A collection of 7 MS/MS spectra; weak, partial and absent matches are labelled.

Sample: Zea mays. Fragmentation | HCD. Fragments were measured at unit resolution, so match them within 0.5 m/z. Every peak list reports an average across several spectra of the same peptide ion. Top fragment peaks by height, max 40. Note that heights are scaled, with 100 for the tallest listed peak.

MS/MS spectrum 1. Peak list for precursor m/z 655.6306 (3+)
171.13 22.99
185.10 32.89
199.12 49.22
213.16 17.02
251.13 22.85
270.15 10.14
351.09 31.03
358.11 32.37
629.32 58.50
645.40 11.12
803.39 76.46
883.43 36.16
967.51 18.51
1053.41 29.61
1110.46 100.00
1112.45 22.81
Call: TVDDNYFGSYSSFGIHR
Probability correct: 0.90
What each peak is: 213.16 y3++ +IHR, 629.32 y5+ +FG, 803.39 y7+ +SS, 1053.41 y9+ +SY, 1110.46 y10+ +G

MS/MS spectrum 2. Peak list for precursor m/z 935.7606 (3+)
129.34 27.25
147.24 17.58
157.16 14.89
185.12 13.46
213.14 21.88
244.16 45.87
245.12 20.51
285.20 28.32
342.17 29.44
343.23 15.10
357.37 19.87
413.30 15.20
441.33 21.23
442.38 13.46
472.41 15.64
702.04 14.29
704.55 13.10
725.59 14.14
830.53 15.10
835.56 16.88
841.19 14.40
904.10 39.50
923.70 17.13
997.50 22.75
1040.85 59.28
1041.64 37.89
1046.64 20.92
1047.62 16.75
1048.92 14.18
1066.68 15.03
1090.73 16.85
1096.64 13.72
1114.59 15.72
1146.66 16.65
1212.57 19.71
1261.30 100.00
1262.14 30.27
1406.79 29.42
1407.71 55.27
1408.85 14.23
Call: VGQPDEVSFSGASHPAN[Deamidated]MYTQEDLPK
Probability correct: 0.95
What each peak is: 147.24 y1+ +K, 244.16 y2+ +P, 357.37 y3+ +L, 472.41 y4+ +D, 830.53 y7+ +TQE, 1407.71 y12+, 704.55 y12++, 997.50 y18++, 1040.85 y19++ +S, 1090.73 y20++ +V, 1212.57 y22++ +DE, 1261.30 y23++ +P, 157.16 b2+ +VG, 285.20 b3+ +Q, 725.59 b7+, 1046.64 b10+ +SFS, 129.34 a2+ or y1-H2O+, 841.19 y23+++ or b17++, 1047.62 b10+ isotope, 1408.85 y12+ isotope

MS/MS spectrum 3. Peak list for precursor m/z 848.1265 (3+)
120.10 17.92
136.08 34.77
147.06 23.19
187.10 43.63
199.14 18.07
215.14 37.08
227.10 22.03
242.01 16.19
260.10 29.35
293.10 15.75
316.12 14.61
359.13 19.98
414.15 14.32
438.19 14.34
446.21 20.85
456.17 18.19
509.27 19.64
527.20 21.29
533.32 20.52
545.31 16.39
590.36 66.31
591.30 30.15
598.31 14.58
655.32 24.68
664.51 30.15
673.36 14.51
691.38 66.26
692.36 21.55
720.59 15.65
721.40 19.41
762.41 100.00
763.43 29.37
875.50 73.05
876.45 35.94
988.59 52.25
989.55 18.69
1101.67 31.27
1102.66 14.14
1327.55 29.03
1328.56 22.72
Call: TLTSAAGAN[Deamidated]FTYEILLIATGSSVIK
Probability correct: 0.99
What each peak is: 147.06 y1+ +K, 260.10 y2+ +I, 359.13 y3+ +V, 533.32 y5+ +SS, 590.36 y6+ +G, 691.38 y7+ +T, 762.41 y8+ +A, 875.50 y9+ +I, 438.19 y9++, 988.59 y10+ +L, 1101.67 y11+ +L, 215.14 b2+ +TL, 316.12 b3+ +T, 545.31 b6+ +SAA, 673.36 b8+ +GA, 664.51 b13++, 721.40 b14++ +I, 456.17 b5-H2O+, 527.20 b6-H2O+, 655.32 b8-H2O+, 187.10 a2+, 446.21 y4+ or a5+, 120.10 imm F, 136.08 imm Y, 591.30 y6+ isotope, 692.36 y7+ isotope, 763.43 y8+ isotope, 876.45 y9+ isotope, 989.55 y10+ isotope, 1102.66 y11+ isotope

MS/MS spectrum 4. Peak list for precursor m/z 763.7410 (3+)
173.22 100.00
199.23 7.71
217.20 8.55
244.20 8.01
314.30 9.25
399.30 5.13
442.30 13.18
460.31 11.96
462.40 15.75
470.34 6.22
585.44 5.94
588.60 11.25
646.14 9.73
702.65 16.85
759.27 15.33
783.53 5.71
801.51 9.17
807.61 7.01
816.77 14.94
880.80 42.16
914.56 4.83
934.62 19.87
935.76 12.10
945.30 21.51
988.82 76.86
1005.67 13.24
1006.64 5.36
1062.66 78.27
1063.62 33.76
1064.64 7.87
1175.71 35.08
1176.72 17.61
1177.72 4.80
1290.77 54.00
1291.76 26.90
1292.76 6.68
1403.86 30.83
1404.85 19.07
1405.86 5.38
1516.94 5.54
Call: SLISEGADIIDIGAQSTRPFAK
Probability correct: 0.99
What each peak is: 462.40 y4+, 934.62 y8+, 1005.67 y9+ +A, 1062.66 y10+ +G, 1175.71 y11+ +I, 588.60 y11++, 1290.77 y12+ +D, 646.14 y12++, 1403.86 y13+ +I, 702.65 y13++, 1516.94 y14+ +I, 759.27 y14++, 816.77 y15++ +D, 880.80 y17++ +GA, 945.30 y18++ +E, 988.82 y19++ +S, 314.30 b3+ +SLI, 914.56 b18++, 807.61 y15-H2O++, 173.22 a2+, 935.76 y8+ isotope, 1006.64 y9+ isotope, 1063.62 y10+ isotope, 1176.72 y11+ isotope, 1291.76 y12+ isotope, 1404.85 y13+ isotope

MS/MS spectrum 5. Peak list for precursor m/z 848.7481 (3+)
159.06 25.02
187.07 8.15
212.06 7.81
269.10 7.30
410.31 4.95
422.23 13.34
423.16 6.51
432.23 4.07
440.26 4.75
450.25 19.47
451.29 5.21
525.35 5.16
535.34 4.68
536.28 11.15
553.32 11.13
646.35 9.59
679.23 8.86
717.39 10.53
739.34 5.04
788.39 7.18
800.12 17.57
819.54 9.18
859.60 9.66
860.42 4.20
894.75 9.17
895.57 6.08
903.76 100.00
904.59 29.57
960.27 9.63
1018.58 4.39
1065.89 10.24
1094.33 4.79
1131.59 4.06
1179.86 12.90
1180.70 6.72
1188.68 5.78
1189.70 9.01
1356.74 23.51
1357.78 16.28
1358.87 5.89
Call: SVGGGGPNIPAGSHPAGGSQAAAGGGATQR
Probability correct: 0.90
What each peak is: 646.35 y7+, 717.39 y8+ +A, 788.39 y9+ +A, 859.60 y10+ +A, 1131.59 y13+ +GSQ, 819.54 y19++, 903.76 y21++ +PA, 960.27 y22++ +I, 1065.89 y24++ +PN, 1094.33 y25++ +G, 1179.86 y28++ +GGG, 187.07 b2+ +SV, 739.34 b9+, 159.06 a2+, 679.23 y16++ or b16++, 1356.74 b16+ or y16+, 860.42 y10+ isotope

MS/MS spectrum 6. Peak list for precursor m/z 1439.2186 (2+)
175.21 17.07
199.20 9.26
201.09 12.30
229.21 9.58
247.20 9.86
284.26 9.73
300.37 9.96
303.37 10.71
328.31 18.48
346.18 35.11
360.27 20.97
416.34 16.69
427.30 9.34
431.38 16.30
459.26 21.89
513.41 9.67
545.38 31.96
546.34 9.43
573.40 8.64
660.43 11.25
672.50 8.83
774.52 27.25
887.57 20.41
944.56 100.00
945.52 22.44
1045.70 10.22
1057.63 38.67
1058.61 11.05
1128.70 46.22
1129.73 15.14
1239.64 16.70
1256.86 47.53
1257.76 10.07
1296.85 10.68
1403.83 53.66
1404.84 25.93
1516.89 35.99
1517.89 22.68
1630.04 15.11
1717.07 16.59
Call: VMDLVNSTGDESLLFQALGLNDELQR
Probability correct: 0.99
What each peak is: 175.21 y1+ +R, 303.37 y2+ +Q, 416.34 y3+ +L, 545.38 y4+ +E, 660.43 y5+ +D, 774.52 y6+ +N, 887.57 y7+ +L, 944.56 y8+ +G, 1057.63 y9+ +L, 1128.70 y10+ +A, 1256.86 y11+ +Q, 1403.83 y12+ +F, 1516.89 y13+ +L, 1630.04 y14+ +L, 1717.07 y15+ +S, 346.18 b3+ +VMD, 459.26 b4+ +L, 672.50 b6+ +VN, 1239.64 y11-NH3+, 328.31 b3-H2O+, 431.38 a4+, 546.34 y4+ isotope, 945.52 y8+ isotope, 1058.61 y9+ isotope, 1129.73 y10+ isotope, 1257.76 y11+ isotope, 1404.84 y12+ isotope, 1517.89 y13+ isotope

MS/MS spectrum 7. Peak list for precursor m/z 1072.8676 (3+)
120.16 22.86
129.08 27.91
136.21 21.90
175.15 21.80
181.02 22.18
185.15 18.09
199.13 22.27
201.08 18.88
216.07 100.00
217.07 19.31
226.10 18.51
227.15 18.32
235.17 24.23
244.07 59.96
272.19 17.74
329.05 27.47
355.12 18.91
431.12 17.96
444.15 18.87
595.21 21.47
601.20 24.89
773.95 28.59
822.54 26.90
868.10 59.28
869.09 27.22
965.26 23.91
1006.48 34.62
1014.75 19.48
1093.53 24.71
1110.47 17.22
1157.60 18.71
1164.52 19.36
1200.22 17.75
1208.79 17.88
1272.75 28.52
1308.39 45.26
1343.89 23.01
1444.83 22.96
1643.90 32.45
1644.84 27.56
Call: SQLSNAAEQ[Deamidated]MQVTLAPHSFTAFDLALAEPK
Probability correct: 0.45
Next best: SQLSNAAEQMQ[Deamidated]VTLAPHSFTAFDLALAEPK (confidence 0.40); SQLSN[Deamidated]AAEQMQVTLAPHSFTAFDLALAEPK (confidence 0.05)
What each peak is for the leading candidate: 244.07 y2+ +PK, 444.15 y4+ +AE, 773.95 y14++, 1643.90 y15+ +P, 822.54 y15++, 965.26 y18++ +TLA, 1014.75 y19++ +V, 1208.79 y22++ +Q[Deamidated]MQ, 1308.39 y24++ +AE, 1343.89 y25++ +A, 1444.83 y27++ +SN, 216.07 b2+ +SQ, 329.05 b3+ +L, 601.20 b6+ +SNA, 595.21 b11++, 129.08 y1-H2O+, 226.10 y2-H2O+, 355.12 y3-H2O+, 1157.60 y11-H2O+, 120.16 imm F, 1644.84 y15+ isotope